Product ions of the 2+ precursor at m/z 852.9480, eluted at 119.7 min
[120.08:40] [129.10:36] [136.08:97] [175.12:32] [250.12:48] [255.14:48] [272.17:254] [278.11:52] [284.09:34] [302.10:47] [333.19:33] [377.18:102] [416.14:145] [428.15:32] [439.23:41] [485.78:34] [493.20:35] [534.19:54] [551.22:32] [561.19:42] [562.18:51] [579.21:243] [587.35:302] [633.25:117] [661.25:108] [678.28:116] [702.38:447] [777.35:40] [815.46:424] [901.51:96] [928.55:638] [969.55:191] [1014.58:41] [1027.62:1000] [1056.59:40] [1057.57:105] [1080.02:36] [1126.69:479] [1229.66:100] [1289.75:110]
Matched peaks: 175.12 (y1 +R), 272.17 (y2 +P), 587.35 (y5 +TTL), 702.38 (y6 +D), 815.46 (y7 +L), 928.55 (y8 +L), 1027.62 (y9 +V), 1126.69 (y10 +V), 1289.75 (y11 +Y), 302.10 (b3 +DGE), 416.14 (b4 +N), 579.21 (b5 +Y), 678.28 (b6 +V), 777.35 (b7 +V), 255.14 (y2-NH3), 284.09 (b3-H2O), 561.19 (b5-H2O), 562.18 (b5-NH3), 661.25 (b6-NH3), 250.12 (int. NY-CO), 278.11 (int. NY), 377.18 (int. NYV), 136.08 (imm. Y)
Peptide candidates:
1. DGENYVVLLDTTLPR	0.99
Mass error: +4.9 ppm | Intensity explained: 82% | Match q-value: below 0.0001 | Species: Mus musculus | Measured neutral mass: 1703.881 Da | Stretches of unproven order: D1-E3, T11-L13

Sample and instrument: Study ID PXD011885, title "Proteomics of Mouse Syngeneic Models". Sample origin: Mus musculus. Sample details: strain: RENCA; tumor type: renal cancer; extract: membrane-enriched fraction. Digest: trypsin. Precursors were fragmented using HCD; instrument: Q Exactive.